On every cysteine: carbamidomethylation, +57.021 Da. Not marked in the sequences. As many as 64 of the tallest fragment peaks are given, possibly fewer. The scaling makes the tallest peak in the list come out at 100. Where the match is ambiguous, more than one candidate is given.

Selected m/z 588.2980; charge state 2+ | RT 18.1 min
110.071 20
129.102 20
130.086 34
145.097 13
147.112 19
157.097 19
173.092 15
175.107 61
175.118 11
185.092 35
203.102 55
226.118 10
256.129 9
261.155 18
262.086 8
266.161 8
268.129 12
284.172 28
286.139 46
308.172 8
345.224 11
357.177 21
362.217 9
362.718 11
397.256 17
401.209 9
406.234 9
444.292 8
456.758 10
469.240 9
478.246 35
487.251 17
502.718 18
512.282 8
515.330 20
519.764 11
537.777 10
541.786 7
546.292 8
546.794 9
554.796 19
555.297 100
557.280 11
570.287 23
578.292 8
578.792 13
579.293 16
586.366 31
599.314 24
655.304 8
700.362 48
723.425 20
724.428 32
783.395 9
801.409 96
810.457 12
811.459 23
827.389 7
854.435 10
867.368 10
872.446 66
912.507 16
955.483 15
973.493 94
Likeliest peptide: TTTATTSDLHK (prob. 99%)
Mods: none
Elemental formula: C48H82N14O20
Calculated mass: 1174.5830 Da
Precursor error: -1.3 ppm
Share of listed intensity explained: 60%
Backbone bonds with an ion: 10 of 10
Source protein: Cell division protein FtsA (ftsA, A0A2M8TW97)
Protein positions: 396-406
Protein's organism: Prevotella intermedia
Neutral mass: 1174.581 Da
Marked peaks: 801.409 (y7), 973.493 (y9), 872.446 (y8), 175.107 (a2), 203.102 (b2), 700.362 (y6), 286.139 (b3-H2O), 185.092 (b2-H2O), 478.246 (y9-H2O²⁺), 130.086 (y1-NH3), 284.172 (y2), 599.314 (y5), 357.177 (b4-H2O), 129.102 (y1-H2O), 110.071 (Imm-H), 147.112 (y1), 397.256 (y3), 487.251 (y9²⁺), 579.293 (p-H2O²⁺), 955.483 (y9-H2O), 173.092 (int. TA), 145.097 (int. TA-CO), 854.435 (y8-H2O), 537.777 (y10²⁺), 401.209 (y7²⁺), 783.395 (y7-H2O), 266.161 (y2-H2O), 512.282 (y4)
Probably co-isolated: GGM(ox)TSHAAVVAR, 2+, precursor 586.79. Ions: 175.118 (y1), 262.086 (b3), 345.224 (y3), 444.292 (y4), 515.330 (y5), 586.366 (y6), 723.425 (y7), 810.457 (y8)

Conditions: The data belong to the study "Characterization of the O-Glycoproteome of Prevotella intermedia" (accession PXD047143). Derived from Prevotella intermedia ATCC 25611 = DSM 20706. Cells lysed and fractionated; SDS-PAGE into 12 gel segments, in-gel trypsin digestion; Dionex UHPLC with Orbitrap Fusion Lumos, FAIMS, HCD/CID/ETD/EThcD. Recorded for this sample: strain: ATCC 25611. The peptides result from digestion with trypsin. These spectra were measured on Orbitrap Fusion Lumos.